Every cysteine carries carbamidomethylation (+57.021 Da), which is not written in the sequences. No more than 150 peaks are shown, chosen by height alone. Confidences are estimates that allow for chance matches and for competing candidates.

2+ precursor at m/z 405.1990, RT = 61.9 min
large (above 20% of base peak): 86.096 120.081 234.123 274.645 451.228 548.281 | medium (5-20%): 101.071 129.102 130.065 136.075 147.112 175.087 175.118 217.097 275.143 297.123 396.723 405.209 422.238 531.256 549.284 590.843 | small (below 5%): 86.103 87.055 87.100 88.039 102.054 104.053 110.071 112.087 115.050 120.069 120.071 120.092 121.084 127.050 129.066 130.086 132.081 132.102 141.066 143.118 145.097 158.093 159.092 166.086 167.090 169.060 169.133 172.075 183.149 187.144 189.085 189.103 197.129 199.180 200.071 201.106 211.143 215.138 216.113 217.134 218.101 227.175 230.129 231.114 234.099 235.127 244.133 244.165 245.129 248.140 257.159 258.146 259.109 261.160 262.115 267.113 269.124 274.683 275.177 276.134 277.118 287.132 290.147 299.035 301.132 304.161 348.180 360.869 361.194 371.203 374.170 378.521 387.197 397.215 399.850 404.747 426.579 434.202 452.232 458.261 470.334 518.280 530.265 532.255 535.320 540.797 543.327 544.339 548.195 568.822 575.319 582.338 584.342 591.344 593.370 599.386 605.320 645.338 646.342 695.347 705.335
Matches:
- NFASKWG 35%
Observed mass: 808.383 Da
Peak assignments:
87.06,a1
120.08,immonium F
121.08,immonium F M+1
159.09,immonium W
234.12,a2
235.13,a2 M+1
262.12,b2
274.65,b5^2
275.14,b5^2 M+1
348.18,y6^2
530.27,b5-18
531.26,b5-17
532.26,b5-17 M+1
548.28,b5
549.28,b5 M+1
695.35,y6

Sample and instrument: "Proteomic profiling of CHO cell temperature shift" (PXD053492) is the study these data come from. The sample material stems from Cricetulus griseus. Recorded for this sample: strain: CHO-K1 (monoclonal antibody producing); material: cells; medium: SFM-II; treatment: 37 °C (no shift). The digesting enzyme was trypsin. Fragmentation by HCD; spectra measured on Orbitrap Eclipse.